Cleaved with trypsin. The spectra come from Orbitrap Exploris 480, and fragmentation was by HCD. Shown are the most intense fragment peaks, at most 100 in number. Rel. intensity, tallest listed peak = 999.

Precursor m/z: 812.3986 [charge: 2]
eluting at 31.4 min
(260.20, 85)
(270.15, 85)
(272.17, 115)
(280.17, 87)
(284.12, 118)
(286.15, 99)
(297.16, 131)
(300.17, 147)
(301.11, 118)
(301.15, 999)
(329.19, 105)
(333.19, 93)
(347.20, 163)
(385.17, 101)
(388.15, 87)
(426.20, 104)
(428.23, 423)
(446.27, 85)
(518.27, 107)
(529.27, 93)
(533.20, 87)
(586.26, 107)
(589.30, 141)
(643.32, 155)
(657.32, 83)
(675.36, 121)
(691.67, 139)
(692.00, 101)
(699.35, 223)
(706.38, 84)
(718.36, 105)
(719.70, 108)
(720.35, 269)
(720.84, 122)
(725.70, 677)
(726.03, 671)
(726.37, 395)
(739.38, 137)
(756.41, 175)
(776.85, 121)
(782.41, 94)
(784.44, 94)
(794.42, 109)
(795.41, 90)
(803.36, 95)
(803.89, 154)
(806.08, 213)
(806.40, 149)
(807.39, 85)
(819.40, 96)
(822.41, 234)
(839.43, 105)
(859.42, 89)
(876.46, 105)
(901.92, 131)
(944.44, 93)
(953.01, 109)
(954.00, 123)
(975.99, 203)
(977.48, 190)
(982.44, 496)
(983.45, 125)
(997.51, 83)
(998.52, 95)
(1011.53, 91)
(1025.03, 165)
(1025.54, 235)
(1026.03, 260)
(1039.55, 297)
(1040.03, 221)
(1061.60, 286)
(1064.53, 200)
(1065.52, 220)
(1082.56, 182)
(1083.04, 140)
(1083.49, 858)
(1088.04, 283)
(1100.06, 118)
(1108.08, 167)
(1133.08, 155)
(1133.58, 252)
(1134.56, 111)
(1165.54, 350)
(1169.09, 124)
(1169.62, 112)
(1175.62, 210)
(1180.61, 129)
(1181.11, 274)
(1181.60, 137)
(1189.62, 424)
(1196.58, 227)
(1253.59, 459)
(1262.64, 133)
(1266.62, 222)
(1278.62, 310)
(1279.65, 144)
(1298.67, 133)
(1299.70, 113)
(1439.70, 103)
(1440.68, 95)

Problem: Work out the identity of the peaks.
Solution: y9 1083.49; y8 982.44; y11 1253.59; b4 428.23; y12²⁺ 720.35; y7 822.41; y10 1196.58; y3 347.20; prec-NH3²⁺ 803.89; y12 1439.70; y4 446.27; y6-H2O 657.32

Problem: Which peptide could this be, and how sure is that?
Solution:
1. AIWGLTC(cam)FNDVTAR [99%]

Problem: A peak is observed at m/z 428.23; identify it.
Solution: The signal at m/z 428.23 corresponds to b4, namely the first 4 residues (AIWG), charge 1+.

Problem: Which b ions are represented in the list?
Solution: b4.

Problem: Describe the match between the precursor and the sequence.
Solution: m/z calculated: 812.4010. Resulting error: -3.0 ppm.